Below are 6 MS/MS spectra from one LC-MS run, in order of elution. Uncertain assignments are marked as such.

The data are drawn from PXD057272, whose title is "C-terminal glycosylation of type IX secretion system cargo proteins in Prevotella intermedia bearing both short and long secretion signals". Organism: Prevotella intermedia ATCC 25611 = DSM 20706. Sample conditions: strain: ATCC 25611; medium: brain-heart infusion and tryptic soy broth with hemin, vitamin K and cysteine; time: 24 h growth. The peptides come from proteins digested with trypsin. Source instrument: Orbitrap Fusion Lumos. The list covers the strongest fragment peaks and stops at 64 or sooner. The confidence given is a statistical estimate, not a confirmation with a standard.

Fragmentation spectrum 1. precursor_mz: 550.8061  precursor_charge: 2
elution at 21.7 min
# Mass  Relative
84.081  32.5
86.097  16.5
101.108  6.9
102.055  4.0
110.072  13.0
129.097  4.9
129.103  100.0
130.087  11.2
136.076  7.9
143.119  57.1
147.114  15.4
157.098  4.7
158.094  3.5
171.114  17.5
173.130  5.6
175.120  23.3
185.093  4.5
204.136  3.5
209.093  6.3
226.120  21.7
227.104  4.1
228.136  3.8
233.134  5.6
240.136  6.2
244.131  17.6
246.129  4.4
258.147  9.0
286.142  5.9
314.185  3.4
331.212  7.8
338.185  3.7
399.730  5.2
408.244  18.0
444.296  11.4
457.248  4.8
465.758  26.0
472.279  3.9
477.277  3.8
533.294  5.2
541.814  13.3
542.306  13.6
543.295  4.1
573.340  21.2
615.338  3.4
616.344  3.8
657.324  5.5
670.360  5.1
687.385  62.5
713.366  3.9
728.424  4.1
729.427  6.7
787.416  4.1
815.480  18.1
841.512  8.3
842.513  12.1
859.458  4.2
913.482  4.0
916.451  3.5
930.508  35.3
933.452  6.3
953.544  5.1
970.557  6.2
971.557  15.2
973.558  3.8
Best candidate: GIDKNEIK(fo)R
Conf.: fairly confident, 90%
Modifications: formylation on K8 | Calculated mass: 1099.5986 Da | Cleavages seen: 7 of 8 | Neutral mass: 1099.598 Da | Order not shown by the fragments: G1-I2
Peaks accounted for: imm. K-NH3 = 84.08 | imm. L/I = 86.10 | imm. K = 101.11 | imm. E = 102.06 | a_2 = 143.12 | y_1-NH3 = 158.09 | b_2 = 171.11 | y_1 = 175.12 | internal DK = 244.13 | a_3 = 258.15 | b_3 = 286.14 | y_2-NH3 = 314.19 | y_2 = 331.21 | y_6-NH3++ = 399.73 | y_6++ = 408.24 | y_3 = 444.30 | y_7-NH3++ = 457.25 | y_7++ = 465.76 | y_4 = 573.34 | b_6 = 657.32 | y_5-NH3 = 670.36 | y_5 = 687.39 | y_6 = 815.48 | y_7-NH3 = 913.48 | y_7 = 930.51

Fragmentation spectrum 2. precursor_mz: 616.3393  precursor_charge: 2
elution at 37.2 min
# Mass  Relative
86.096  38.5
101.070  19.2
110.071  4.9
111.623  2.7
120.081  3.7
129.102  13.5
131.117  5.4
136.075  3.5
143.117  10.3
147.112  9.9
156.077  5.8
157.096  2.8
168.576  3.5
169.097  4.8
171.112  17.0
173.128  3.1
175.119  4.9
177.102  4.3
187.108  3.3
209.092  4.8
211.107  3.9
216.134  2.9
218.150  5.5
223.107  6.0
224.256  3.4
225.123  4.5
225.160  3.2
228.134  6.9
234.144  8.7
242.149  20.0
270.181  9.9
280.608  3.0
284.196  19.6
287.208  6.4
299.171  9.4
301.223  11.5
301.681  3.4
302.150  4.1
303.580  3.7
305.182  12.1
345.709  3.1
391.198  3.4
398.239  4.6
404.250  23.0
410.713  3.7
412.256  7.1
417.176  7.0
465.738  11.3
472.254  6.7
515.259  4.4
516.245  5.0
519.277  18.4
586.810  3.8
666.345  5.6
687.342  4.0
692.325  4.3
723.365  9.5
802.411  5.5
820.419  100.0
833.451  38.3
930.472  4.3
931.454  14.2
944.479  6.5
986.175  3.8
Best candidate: LGIQPGFN(deam)VASK
Conf.: confident, 99%
Modifications: deamidation on N8 | Calculated mass: 1230.6608 Da | Cleavages seen: 10 of 11 | Neutral mass: 1230.664 Da | Order not shown by the fragments: L1-G2
Peaks accounted for: imm. L/I = 86.10 | imm. Q = 101.07 | imm. F = 120.08 | y_1-H2O = 129.10 | a_2 = 143.12 | y_1 = 147.11 | b_2 = 171.11 | y_2-H2O = 216.13 | y_2 = 234.14 | internal IQ = 242.15 | b_3 = 284.20 | internal GIQ = 299.17 | internal PGF = 302.15 | y_3 = 305.18 | y_4 = 404.25 | y_8++ = 410.71 | b_4 = 412.26 | internal PGFN(deam) = 417.18 | y_9-H2O++ = 465.74 | internal PGFN(deam)V = 516.25 | y_5 = 519.28 | y_6 = 666.35 | y_7 = 723.37 | y_8-H2O = 802.41 | y_8 = 820.42 | y_9-H2O = 930.47 | y_9-NH3 = 931.45

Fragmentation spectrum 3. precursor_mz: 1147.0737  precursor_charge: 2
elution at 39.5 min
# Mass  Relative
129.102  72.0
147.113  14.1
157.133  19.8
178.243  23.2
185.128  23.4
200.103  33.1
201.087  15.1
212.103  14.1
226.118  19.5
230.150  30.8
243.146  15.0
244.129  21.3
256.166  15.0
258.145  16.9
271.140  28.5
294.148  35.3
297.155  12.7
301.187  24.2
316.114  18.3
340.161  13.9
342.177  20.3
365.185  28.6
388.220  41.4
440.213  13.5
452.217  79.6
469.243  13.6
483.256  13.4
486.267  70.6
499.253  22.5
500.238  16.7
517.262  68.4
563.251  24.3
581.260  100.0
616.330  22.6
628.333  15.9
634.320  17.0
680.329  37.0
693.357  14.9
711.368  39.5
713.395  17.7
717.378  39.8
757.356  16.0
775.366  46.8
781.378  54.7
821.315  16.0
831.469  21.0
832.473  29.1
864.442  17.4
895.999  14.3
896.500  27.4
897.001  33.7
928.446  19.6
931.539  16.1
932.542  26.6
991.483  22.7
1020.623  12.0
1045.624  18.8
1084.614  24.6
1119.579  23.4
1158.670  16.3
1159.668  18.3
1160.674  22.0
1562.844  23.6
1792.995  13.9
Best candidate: AAGAAFDSGIEAIKYDNLPNQK
Conf.: fairly confident, 90%
Modifications: none | Calculated mass: 2292.1386 Da | Cleavages seen: 8 of 21 | Neutral mass: 2292.133 Da | Order not shown by the fragments: A1-G3, F6-I13, Y15-D16, N17-L18, P19-Q21
Peaks accounted for: y_1-H2O = 129.10 | y_1 = 147.11 | b_3 = 200.10 | a_4 = 243.15 | y_2-NH3 = 258.15 | b_4 = 271.14 | b_5 = 342.18 | y_4-NH3 = 469.24 | y_4 = 486.27 | y_6 = 713.40 | y_8 = 991.48 | y_9 = 1119.58

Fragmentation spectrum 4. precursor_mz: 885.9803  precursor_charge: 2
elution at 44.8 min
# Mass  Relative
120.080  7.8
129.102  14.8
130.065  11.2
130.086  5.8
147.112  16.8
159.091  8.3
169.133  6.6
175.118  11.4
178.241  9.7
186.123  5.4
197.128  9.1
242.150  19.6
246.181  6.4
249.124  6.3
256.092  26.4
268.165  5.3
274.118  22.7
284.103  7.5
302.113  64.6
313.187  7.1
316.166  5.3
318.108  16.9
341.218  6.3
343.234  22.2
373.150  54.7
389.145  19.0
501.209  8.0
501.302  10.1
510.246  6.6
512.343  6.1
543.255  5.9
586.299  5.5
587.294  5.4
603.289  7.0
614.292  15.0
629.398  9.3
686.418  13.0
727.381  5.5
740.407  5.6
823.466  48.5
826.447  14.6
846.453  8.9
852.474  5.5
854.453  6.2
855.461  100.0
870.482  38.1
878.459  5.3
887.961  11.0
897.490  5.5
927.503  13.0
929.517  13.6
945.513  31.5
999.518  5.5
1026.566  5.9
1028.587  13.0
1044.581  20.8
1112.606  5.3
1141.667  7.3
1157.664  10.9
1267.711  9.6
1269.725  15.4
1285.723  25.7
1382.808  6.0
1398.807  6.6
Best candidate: DWAIGAIVGW(ox)GKGTPVK
Conf.: leaning, 75%
Neutral mass: 1769.946 Da
Peaks accounted for: y_1-H2O = 129.10 | y_1-NH3 = 130.09 | y_1 = 147.11 | imm. W = 159.09 | internal PV-CO = 169.13 | internal GK = 186.12 | internal PV = 197.13 | internal AIG = 242.15 | y_2 = 246.18 | a_2 = 274.12 | b_2-H2O = 284.10 | b_2 = 302.11 | internal AIGA = 313.19 | internal GAIV = 341.22 | y_3 = 343.23 | b_3 = 373.15 | y_5 = 501.30 | b_5 = 543.26 | a_6 = 586.30 | b_6 = 614.29 | y_6 = 629.40 | y_7 = 686.42 | b_7 = 727.38 | b_8 = 826.45 | y_8-H2O = 870.48 | y_9-H2O = 927.50 | y_9 = 945.51 | y_10-H2O = 1026.57 | y_10 = 1044.58 | y_11 = 1157.66 | y_13-H2O = 1267.71 | y_13 = 1285.72 | y_14 = 1398.81

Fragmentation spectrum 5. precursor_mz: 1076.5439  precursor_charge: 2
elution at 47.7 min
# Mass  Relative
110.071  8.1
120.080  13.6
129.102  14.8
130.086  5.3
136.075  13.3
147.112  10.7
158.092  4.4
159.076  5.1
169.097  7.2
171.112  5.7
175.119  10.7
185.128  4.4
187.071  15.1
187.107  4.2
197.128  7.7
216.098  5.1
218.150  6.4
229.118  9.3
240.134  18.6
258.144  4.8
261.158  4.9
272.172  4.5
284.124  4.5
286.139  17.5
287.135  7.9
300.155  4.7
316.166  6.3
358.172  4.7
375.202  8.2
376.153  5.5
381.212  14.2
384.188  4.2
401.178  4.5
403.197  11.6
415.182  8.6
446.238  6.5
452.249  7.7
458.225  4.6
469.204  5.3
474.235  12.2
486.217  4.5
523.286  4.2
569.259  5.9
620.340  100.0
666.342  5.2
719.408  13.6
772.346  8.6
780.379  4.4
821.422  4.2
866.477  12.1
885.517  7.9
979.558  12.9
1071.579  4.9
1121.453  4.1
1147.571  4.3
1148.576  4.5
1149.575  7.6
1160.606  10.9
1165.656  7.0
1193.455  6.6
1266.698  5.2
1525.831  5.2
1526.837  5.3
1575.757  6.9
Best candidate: no reliable match
Neutral mass: 2151.073 Da

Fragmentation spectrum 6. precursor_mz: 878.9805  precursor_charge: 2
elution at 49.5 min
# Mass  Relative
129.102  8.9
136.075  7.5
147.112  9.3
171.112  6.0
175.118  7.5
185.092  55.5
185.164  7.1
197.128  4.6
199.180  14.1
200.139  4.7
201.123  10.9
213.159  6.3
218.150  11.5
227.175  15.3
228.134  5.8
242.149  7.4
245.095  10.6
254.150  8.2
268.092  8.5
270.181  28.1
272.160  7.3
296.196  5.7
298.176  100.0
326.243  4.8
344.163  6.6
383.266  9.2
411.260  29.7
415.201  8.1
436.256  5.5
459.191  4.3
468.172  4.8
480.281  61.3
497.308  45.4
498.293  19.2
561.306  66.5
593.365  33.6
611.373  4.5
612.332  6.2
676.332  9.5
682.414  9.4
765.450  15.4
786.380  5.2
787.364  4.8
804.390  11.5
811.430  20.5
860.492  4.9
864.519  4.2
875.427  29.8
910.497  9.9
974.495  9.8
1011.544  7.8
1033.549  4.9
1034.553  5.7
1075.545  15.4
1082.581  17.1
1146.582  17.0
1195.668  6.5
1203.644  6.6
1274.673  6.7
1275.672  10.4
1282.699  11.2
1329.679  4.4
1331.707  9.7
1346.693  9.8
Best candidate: (+26)-TGIISIATVAQDPM(ox)VAK
Conf.: leaning, 80%
Runners-up: (+26)-TGIISIATVAQDP(ox)MVAK (doubtful, 5%)
Too few site-determining ions to place the modification firmly.
Neutral mass: 1755.946 Da
Peaks accounted for (best match): y_1-H2O = 129.10 | y_1 = 147.11 | internal GI = 171.11 | b_2 = 185.09 | internal II-CO = 199.18 | y_2-H2O = 200.14 | y_2-NH3 = 201.12 | y_2 = 218.15 | internal II = 227.18 | internal PM(ox) = 245.10 | internal SIA-H2O = 254.15 | a_3 = 270.18 | internal SIA = 272.16 | b_3 = 298.18 | internal PM(ox)V = 344.16 | a_4 = 383.27 | b_4 = 411.26 | internal PM(ox)VA = 415.20 | internal DPM(ox)V = 459.19 | b_5-H2O = 480.28 | y_5-CH4SO = 497.31 | b_5 = 498.29 | y_5 = 561.31 | b_6-H2O = 593.37 | b_6 = 611.37 | y_6-CH4SO = 612.33 | y_6 = 676.33 | b_7 = 682.41 | b_8-H2O = 765.45 | y_7-H2O = 786.38 | y_7-NH3 = 787.36 | y_7 = 804.39 | y_8-CH4SO = 811.43 | b_9-H2O = 864.52 | y_8 = 875.43 | y_9-CH4SO = 910.50 | y_9 = 974.50 | y_10-CH4SO = 1011.54 | y_10 = 1075.55 | y_11-CH4SO = 1082.58 | y_11 = 1146.58 | y_12-CH4SO = 1195.67 | y_13-CH4SO = 1282.70 | y_13-NH3 = 1329.68 | y_13 = 1346.69